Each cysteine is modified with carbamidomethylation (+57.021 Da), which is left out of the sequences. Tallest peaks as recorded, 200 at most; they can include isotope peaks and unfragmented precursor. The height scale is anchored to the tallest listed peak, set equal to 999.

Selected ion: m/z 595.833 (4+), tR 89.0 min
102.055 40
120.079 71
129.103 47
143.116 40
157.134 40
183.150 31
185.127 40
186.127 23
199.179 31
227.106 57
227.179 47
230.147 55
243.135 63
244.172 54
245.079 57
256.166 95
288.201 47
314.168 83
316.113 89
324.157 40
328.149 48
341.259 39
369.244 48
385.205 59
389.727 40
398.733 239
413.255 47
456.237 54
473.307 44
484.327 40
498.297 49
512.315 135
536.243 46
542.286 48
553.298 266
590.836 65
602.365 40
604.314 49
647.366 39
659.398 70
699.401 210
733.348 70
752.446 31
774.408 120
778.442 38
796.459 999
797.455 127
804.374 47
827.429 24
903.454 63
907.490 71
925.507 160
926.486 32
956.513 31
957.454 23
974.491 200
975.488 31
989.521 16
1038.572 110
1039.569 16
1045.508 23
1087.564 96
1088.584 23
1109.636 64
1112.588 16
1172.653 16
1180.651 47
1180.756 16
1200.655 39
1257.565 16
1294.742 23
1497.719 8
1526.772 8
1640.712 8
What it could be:
* GLKNVFDEAILAALEPPETKPK [99%]
Mods: none
Elemental formula: C109H178N26O33
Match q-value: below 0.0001
Precursor neutral mass: 2379.303 Da
What each peak is: imm(E) 102.055; imm(F) 120.079; y1-H2O 129.103; a2 143.116; int. AI-CO 157.134; int. AI 185.127; int. TK 230.147; int. LE 243.135; int. LAA 256.166; int. EAI 314.168; int. DEA 316.113; int. EPP 324.157; int. PET 328.149; int. AALE 385.205; y7-H2O 2+ 389.727; y7 2+ 398.733; b4 413.255; y4 473.307; b5 512.315; int. PPETK 553.298; y11 2+ 590.836; y12 2+ 647.366; b6 659.398; y6 699.401; b7 774.408; y7-H2O 778.442; y7 796.459; y7 isotope 797.455; b8 903.454; y8-H2O 907.490; y8 925.507; y17-NH3 2+ 926.486; b9-NH3 957.454; b9 974.491; b9 isotope 975.488; y9 1038.572; y9 isotope 1039.569; b10 1087.564; y10 1109.636; y11 1180.651; b11 1200.655

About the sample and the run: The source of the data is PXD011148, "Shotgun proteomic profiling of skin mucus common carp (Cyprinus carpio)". Organism of origin: Cyprinus carpio. The study examines how common carp skin mucus proteins change after exposure to the ciliate parasite Ichthyophthirius multifiliis. Fish were exposed by cohabitation with naturally infected gourami, and their skin mucus was sampled at 1 and 9 days post-exposure, alongside non-exposed controls (3 fish per group). Sample details: material: skin mucus; treatment: Ichthyophthirius multifiliis exposure by cohabitation; time: 9 days post-exposure; group: exposed 9 days. The digest was prepared with trypsin. Data were collected on TripleTOF 5600.